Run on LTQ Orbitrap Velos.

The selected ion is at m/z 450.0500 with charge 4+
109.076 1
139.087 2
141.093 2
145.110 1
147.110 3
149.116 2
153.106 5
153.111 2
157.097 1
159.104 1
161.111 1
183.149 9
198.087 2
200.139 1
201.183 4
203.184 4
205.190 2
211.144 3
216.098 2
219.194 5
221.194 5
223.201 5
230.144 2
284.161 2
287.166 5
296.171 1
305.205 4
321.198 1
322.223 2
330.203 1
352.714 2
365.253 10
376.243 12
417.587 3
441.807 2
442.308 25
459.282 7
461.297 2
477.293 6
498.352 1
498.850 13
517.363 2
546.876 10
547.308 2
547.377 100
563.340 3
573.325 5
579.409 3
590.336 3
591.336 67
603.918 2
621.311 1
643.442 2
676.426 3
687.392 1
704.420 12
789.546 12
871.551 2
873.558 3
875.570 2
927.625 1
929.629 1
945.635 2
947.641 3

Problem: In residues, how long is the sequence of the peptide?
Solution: Number of residues: 8.

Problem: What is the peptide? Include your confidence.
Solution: [+304.2054]-ATNLPIK[+304.2054]K[+304.2054] (almost certain, 99%)

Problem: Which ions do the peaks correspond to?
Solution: 442.308 (y2++), 498.850 (y3++), 547.377 (y4++), 365.253 (y4+++), 603.918 (y5++), 376.243 (b1), 477.293 (b2), 591.336 (b3), 704.420 (b4), 459.282 (b2-H2O), 573.325 (b3-H2O), 687.392 (b4-NH3), 563.340 (a3), 676.426 (a4), 183.149 (int LP-CO), 198.087 (int TN-H2O), 211.144 (int LP), 216.098 (int TN), 643.442 (int PIK[+304.2054]), 305.205 (tag ion)

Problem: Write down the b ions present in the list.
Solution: b1, b2, b3 and b4.

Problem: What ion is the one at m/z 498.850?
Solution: The peak at m/z 498.850 is assigned to y3++, which represents the last 3 residues (IKK), charge 2+.